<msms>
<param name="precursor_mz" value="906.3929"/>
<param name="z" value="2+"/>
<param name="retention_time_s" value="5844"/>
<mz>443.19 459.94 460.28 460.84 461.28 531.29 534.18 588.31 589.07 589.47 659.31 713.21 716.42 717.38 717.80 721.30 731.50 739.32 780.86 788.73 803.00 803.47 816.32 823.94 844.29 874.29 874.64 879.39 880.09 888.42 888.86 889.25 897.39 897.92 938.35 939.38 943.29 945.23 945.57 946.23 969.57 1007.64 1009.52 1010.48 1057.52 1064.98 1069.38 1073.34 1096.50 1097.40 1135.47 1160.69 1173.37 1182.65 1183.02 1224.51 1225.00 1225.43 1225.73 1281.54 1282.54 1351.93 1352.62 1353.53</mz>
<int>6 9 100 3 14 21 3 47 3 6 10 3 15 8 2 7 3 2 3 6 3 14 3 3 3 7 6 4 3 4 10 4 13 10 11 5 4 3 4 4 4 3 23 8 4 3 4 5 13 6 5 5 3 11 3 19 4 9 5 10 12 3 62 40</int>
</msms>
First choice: C[Pyro-carbamidomethyl]IMSTYQAASGAGAPGMR
Certainty: 0.70
Neutral mass: 1810.771 Da
What each peak is: {"y4-NH3": 443.19, "y4": 460.28, "y5": 531.29, "y6": 588.31, "y7": 659.31, "y8": 716.42, "y8 iso1": 717.38, "b6-H2O": 721.30, "b6": 739.32, "y9": 803.47, "precursor-H2O(2+)": 897.39, "b8": 938.35, "b8 iso1": 939.38, "y11": 945.57, "b9": 1009.52, "b9 iso1": 1010.48, "b10": 1096.50, "b10 iso1": 1097.40, "b11-H2O": 1135.47, "b12": 1224.51, "b13": 1281.54, "b14": 1352.62, "b14 iso1": 1353.53}

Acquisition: The biological material was derived from Prymnesium parvum. Conditions of this sample: strain: 12B1; material: lyophilized cell pellet; extract: tryptic peptides (urea/SDS lysate). Digestion enzyme: trypsin. MS instrument: Orbitrap Fusion | fragmentation: CID. Fragment m/z values are accurate only to about 0.5.